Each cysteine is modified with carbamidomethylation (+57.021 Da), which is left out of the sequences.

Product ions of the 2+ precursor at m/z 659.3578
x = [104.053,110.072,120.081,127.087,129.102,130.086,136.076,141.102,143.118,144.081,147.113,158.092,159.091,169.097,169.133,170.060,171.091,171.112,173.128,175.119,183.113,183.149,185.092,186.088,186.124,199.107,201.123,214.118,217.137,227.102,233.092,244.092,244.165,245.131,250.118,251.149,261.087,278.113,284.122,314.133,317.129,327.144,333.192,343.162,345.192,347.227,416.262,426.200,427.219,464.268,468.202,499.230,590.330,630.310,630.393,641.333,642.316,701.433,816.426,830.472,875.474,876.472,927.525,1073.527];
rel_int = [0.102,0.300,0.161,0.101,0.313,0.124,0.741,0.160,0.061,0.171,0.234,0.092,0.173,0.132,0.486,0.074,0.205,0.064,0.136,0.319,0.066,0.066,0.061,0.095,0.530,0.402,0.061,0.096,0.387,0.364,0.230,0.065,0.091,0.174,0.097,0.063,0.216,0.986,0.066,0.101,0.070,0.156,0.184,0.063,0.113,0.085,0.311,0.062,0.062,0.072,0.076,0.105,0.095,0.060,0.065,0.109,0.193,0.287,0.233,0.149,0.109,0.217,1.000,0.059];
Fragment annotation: -
Interpretation: unidentified
Neutral mass: 1316.701 Da

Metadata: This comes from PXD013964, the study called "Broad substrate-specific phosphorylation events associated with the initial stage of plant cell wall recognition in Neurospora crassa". The material is from Neurospora crassa. Sample details: strain: FGSC 2489; genotype: wild type; medium: Vogel's salts, pre-grown on 2% sucrose; treatment: glucomannodextrins; dose: 2 mM; time: 2 minute. Protease: trypsin. Source instrument: Q Exactive.